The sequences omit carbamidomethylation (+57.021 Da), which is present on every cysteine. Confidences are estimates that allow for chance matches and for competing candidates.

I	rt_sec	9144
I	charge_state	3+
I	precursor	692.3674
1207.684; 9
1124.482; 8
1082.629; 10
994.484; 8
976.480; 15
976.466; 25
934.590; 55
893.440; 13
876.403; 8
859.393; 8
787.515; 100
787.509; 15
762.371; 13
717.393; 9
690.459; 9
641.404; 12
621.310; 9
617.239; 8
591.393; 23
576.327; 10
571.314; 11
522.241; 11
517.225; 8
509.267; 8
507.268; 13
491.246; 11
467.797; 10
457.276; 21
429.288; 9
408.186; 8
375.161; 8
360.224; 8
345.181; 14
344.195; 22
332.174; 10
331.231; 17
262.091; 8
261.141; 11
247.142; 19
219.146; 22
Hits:
#1 VFIM(ox)NSANTM(ox)FPVFILAK (very strong, 99%)
Modified residues: oxidation on M4 and oxidation on M10
Share of listed intensity explained: 46%
Backbone bonds with an ion: 11 of 17
Neutral mass: 2074.080 Da
Annotated peaks: y3 331.23, y5 591.39, y6 690.46, y7 787.51, y8 934.59, y8++ 467.80, b2 247.14, b3 360.22, b4 507.27, b5 621.31, b8 893.44, b9 994.48, b8-NH3 876.40, b9-H2O 976.47, b10-NH3 1124.48, a2 219.15, internal-FIM(ox)N 522.24, internal-PVFILA 641.40

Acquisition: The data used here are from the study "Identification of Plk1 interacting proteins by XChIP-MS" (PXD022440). Organism(s): Xenopus laevis. Conditions of this sample: material: chromatin immunoprecipitate from sperm nuclei replicated in egg extract; extract: formaldehyde cross-linked chromatin immunoprecipitation, in-gel tryptic digest. Digestion protease: trypsin. Source instrument: TripleTOF 4600.